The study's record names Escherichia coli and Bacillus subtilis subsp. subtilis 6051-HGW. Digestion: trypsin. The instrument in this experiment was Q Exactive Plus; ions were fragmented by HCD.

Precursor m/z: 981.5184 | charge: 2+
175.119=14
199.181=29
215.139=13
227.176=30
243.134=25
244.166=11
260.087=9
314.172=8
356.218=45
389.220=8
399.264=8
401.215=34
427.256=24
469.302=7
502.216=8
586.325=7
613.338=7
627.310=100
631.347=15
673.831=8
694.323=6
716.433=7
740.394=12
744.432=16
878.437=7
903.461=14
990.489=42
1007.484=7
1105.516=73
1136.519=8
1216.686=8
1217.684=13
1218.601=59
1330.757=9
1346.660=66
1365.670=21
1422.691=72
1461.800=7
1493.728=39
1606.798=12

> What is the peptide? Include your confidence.
ILELAGFLDSYIPEPER
How sure: confident
Not ruled out: none

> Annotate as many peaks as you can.
175.12	y1
199.18	a2
227.18	b2
314.17	int(ELA)
356.22	b3
389.22	int(LAGF)
401.22	y3
427.26	int(LELA)
469.30	b4
627.31	y5
716.43	a7
740.39	y6
744.43	b7
903.46	y7
990.49	y8
1105.52	y9
1218.60	y10
1365.67	y11
1422.69	y12
1493.73	y13
Probable second peptide in the scan: LESGDLPLEEALNEFER (2+, m/z 980.98): b2 243.13, b5 502.22, y7 878.44, y8 1007.48, y9 1136.52, y11 1346.66